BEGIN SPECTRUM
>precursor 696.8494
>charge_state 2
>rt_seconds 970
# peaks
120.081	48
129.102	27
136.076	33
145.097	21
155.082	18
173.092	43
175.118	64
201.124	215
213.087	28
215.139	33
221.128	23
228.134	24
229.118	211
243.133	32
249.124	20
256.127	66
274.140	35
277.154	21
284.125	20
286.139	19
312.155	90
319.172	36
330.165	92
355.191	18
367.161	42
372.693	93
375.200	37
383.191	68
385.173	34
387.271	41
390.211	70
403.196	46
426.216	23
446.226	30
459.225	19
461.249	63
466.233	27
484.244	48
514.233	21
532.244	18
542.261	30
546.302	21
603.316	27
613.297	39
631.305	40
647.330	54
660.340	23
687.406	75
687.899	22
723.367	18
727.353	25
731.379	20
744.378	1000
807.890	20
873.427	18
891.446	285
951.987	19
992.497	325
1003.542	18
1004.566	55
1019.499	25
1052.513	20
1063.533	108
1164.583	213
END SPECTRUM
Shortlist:
1) VETATFPWAASGR 0.99
Formula: C63H93N17O19 | Mass error: +0.6 ppm | Intensity explained: 78% | Backbone bonds with an ion: 10 of 12 | Precursor neutral mass: 1391.684 Da
Fragment annotation:
y1 175.12
y3 319.17
y4 390.21
y5 461.25
y6 647.33
y7 744.38
y7++ 372.69
y8 891.45
y8++ 446.23
y9 992.50
y10 1063.53
y11 1164.58
b2 229.12
b3 330.17
y7-NH3 727.35
y8-H2O 873.43
b3-H2O 312.16
b4-H2O 383.19
b5-H2O 484.24
b6-H2O 631.31
a2 201.12
internal TA-CO 145.10
internal TA-H2O 155.08
internal TA 173.09
internal TF-CO 221.13
internal TF 249.12
internal TAT-H2O 256.13
internal TAT 274.14
internal PWAA 426.22
imm(F) 120.08

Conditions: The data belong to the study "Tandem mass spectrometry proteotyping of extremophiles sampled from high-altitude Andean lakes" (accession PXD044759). The sample: organism: unclassified Chromatiaceae bacterium; strain: isolate SS13; material: cells. The protease used was trypsin. Mass spectrometer: Q Exactive HF.